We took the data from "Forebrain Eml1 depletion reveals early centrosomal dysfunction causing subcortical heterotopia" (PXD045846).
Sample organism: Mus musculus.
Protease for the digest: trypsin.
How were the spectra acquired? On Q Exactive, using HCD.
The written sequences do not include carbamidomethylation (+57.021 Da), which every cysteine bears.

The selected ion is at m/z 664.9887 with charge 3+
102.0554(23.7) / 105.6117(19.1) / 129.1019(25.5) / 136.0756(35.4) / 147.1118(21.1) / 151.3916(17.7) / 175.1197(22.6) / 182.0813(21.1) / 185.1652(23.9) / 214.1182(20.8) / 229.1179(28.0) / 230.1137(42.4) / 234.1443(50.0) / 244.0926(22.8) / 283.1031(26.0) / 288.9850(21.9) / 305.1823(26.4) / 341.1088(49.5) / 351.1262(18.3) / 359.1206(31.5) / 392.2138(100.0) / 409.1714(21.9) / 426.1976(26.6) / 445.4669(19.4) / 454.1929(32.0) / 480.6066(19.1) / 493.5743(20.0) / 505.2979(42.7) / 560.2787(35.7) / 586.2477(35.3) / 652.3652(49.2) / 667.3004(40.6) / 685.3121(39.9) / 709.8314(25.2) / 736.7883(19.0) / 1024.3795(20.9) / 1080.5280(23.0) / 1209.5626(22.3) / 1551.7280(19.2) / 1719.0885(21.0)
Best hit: EDNINVVEGNEQFISASK [0.99]
Modified residues: none | Elemental formula: C84H133N23O33 | Bond coverage: 11 of 17 | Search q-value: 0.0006 | Source protein: Serine protease 1 (PRSS1, P00760) | Protein positions: 75-92 | Species: Bos taurus | Precursor neutral mass: 1991.944 Da | Specificity: one end was not made by the enzyme | Residues the ladder does not order: E1-N3, I4-N5, G9-Q12
Assignments:
102.0554(23.7) = a1 / 105.6117(19.1) = unknown / 129.1019(25.5) = y1-H2O / 136.0756(35.4) = unknown / 147.1118(21.1) = y1 / 151.3916(17.7) = unknown / 175.1197(22.6) = unknown / 182.0813(21.1) = unknown / 185.1652(23.9) = unknown / 214.1182(20.8) = int NV / 229.1179(28.0) = int VE / 230.1137(42.4) = unknown / 234.1443(50.0) = y2 / 244.0926(22.8) = int NE / 283.1031(26.0) = unknown / 288.9850(21.9) = unknown / 305.1823(26.4) = y3 / 341.1088(49.5) = b3-H2O / 351.1262(18.3) = unknown / 359.1206(31.5) = b3 / 392.2138(100.0) = y4 / 409.1714(21.9) = unknown / 426.1976(26.6) = unknown / 445.4669(19.4) = unknown / 454.1929(32.0) = b4-H2O / 480.6066(19.1) = unknown / 493.5743(20.0) = unknown / 505.2979(42.7) = y5 / 560.2787(35.7) = unknown / 586.2477(35.3) = b5 / 652.3652(49.2) = y6 / 667.3004(40.6) = b6-H2O / 685.3121(39.9) = b6 / 709.8314(25.2) = unknown / 736.7883(19.0) = unknown / 1024.3795(20.9) = unknown / 1080.5280(23.0) = y10 / 1209.5626(22.3) = y11 / 1551.7280(19.2) = unknown / 1719.0885(21.0) = unknown